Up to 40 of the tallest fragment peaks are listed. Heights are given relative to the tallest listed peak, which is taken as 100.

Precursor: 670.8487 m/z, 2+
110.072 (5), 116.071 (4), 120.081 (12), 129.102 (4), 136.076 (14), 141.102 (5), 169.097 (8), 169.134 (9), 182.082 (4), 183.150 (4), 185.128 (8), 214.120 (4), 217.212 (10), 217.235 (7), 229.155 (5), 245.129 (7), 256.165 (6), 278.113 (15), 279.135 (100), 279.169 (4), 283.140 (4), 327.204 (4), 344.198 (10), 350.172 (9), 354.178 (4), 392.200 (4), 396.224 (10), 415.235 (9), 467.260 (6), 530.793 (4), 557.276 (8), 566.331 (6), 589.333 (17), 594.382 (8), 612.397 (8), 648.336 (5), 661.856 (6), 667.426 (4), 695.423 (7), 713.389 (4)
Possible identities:
* IAAAYSAPFVAPY: very high
Modified residues: none; Calculated monoisotopic mass: 1339.6812 Da; Mass error: +1.2 ppm; Matched intensity: 55%; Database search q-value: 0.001; Observed mass: 1339.683 Da; Order not shown by the fragments: I1-A2, Y5-A7, P8-V10
What each peak is:
immonium F: 120.081
immonium Y: 136.076
internal-AP-CO: 141.102
internal-AP: 169.097
y1: 182.082
b2: 185.128
internal-AAA: 214.120
internal-PF: 245.129
b3: 256.165
y2: 279.135
b4: 327.204
internal-PFV: 344.198
y3: 350.172
internal-APFV: 415.235
b7: 648.336

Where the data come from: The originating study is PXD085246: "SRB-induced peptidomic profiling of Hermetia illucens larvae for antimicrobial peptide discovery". Organism: Hermetia illucens. Recorded for this sample: material: whole larvae; time: fifth-instar larvae, 24 h after challenge; treatment: untreated control; extract: 8 M urea lysate, ultrafiltration filtrate (peptides). Was there a digestion step? No, the peptides were measured without protease treatment. For these measurements the instrument was Q Exactive HF-X and fragmentation was done by HCD.